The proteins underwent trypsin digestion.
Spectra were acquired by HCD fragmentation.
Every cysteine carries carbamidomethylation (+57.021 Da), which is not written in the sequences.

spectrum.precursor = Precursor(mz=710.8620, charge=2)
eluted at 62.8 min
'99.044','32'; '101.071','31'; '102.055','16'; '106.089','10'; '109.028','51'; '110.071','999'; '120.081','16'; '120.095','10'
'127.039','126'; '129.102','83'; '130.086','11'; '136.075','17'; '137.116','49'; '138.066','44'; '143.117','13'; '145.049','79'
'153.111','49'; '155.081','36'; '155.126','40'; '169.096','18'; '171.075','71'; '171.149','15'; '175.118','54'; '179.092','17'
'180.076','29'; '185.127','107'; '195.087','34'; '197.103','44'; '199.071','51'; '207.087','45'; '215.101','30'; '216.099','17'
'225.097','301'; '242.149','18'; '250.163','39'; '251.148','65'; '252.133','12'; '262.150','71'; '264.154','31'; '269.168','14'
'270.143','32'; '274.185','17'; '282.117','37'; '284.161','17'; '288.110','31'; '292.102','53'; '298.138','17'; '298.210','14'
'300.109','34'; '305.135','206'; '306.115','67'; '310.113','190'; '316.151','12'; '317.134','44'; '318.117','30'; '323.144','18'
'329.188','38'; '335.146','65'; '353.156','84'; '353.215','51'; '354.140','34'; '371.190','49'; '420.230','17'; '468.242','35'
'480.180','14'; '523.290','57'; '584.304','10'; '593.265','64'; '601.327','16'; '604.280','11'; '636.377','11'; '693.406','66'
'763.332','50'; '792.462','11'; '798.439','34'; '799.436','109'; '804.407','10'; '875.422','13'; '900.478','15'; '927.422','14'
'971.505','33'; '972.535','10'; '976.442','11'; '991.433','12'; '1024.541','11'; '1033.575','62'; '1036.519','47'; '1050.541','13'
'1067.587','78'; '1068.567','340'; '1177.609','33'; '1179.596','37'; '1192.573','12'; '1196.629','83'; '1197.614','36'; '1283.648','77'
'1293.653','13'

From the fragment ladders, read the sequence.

Precursor neutral mass is 1419.709 Da (m/z 710.8620, charge state 2+).

y ladder, starting at 19.018 for water plus a proton, read from the C-terminus:
y1 175.118: +156.100 = R
y2 262.150: +87.032 = S
y ion 601.327: +339.177 = residues not identified by this step
y ion 799.436: +198.109 = a gap, perhaps P + T
y ion 900.478: +101.042 = T
y ion 971.505: +71.027 = A
y ion 1068.567: +97.062 = P
y ion 1196.629: +128.062 = Q
y ion 1283.648: +87.019 = S
The last y ion falls 137.07 short of MH+, which corresponds to H

b-ion ladder, read starting at the N-terminus, from a single proton (1.007):
b2 225.097: +224.090 = a gap, perhaps H + S
b3 353.156: +128.059 = Q

That gives HSQPAT[198.109][339.177]SR; these steps do not settle the rest.

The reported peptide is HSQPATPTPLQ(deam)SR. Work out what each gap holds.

The gap of 198.109 is PT, calculated 198.100.
The gap of 339.177 is PLQ(deam), calculated 339.179.
The whole peptide comes to 1419.711 Da, against 1419.709 measured.

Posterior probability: 99%
Fragment ions: 175.12: y_1+; 262.15: y_2+; 601.33: y_5+; 799.44: y_7+; 900.48: y_8+; 971.51: y_9+; 1068.57: y_10+; 1196.63: y_11+; 1283.65: y_12+; 225.10: b_2+; 353.16: b_3+; 584.30: y_5-NH3+; 1050.54: y_10-H2O+; 1179.60: y_11-NH3+; 207.09: b_2-H2O+; 335.15: b_3-H2O+; 604.28: b_6-H2O+; 197.10: a_2+; 169.10: int(PA); 216.10: int(SQ); 252.13: int(PAT-H2O); 270.14: int(PAT); 371.19: int(ATPT); 468.24: int(PATPT); 101.07: Q immonium; 110.07: H immonium